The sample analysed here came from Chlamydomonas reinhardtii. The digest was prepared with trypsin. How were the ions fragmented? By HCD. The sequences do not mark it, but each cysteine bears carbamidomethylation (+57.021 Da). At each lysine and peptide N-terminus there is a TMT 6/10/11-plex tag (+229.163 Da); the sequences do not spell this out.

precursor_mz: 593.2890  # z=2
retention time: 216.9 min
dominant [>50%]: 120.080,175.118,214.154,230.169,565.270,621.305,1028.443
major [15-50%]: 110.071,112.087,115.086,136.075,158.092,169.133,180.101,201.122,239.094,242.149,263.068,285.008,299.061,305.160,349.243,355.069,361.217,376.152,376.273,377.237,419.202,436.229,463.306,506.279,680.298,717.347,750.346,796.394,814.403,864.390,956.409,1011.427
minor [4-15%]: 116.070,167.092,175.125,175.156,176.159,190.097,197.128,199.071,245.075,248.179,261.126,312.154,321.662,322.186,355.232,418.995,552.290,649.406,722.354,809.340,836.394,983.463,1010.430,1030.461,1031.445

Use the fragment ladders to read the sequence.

The precursor, m/z 593.2890 with charge state 2+, has neutral mass 1184.563 Da.

Reading the y ions from the C-terminus, with water plus a proton (19.018) as the start:
y1 175.118: +156.100 = R
y2 322.186: +147.068 = F
y3 436.229: +114.043 = N
y4 565.270: +129.041 = E
y5 680.298: +115.028 = D
y6 809.340: +129.042 = E
From the final y ion to the full peptide (MH+): 376.23 = F with the terminal +229.16

The b series goes from the N-terminus, and its starting value is a proton (1.007):
b1 377.237: +376.230 = F with the terminal +229.16
b2 506.279: +129.042 = E
b3 621.305: +115.026 = D
b4 750.346: +129.041 = E
b5 864.390: +114.044 = N
Difference between MH+ less water and the last b ion: 303.17 = a gap that fits F + R (order open)

Record: peptide FEDENFR, matched; mass 1184.566 Da, calculated.

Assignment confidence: 0.99
Explained peaks: 175.118 is y1, 230.169 is intact tag, 621.305 is b3, 120.080 is F immonium, 565.270 is y4, 864.390 is b5, 750.346 is b4, 158.092 is y1-17, 112.087 is R-17 immonium, 680.298 is y5, 377.237 is b1, 506.279 is b2, 349.243 is a1, 436.229 is y3, 305.160 is y2-17, 419.202 is y3-17, 836.394 is a5, 722.354 is a4, 809.340 is y6, 322.186 is y2